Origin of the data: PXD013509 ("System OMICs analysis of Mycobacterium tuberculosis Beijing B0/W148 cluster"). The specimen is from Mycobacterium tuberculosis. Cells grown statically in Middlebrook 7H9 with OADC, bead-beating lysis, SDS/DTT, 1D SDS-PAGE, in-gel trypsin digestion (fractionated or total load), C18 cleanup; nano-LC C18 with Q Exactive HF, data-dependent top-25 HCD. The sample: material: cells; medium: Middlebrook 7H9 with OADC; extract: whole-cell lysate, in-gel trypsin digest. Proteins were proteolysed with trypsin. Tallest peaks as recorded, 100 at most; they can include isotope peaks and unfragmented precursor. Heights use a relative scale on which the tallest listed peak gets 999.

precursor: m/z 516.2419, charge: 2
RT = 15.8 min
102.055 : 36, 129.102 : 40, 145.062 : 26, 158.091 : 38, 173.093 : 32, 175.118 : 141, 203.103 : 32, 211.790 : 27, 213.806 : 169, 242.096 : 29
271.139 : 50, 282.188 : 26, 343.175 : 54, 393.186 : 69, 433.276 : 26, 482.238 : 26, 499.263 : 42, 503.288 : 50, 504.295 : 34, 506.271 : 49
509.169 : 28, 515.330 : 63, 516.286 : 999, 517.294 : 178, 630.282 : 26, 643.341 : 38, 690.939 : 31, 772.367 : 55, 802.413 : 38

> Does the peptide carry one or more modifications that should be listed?
No, nothing to report.

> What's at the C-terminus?
R = arginine.

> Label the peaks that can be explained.
175.12,y1 +R
393.19,y3 +MS
506.27,y4 +I
643.34,y5 +H
772.37,y6 +E
158.09,y1-NH3
242.10,b2-H2O
509.17,b4-NH3
102.06,Imm-E

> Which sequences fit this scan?
QMEHIMSR - 0.99

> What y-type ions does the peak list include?
y1, y3, y4, y5 and y6.

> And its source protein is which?
TetR family transcriptional regulator (ERS007703_02898, A0A0U0RKZ5), residues 141 to 148; it is shared, with other genes numbering 5.

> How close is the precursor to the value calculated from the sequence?
A theoretical m/z of 516.2417 puts the error at +0.4 ppm.

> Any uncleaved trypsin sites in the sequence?
It has none.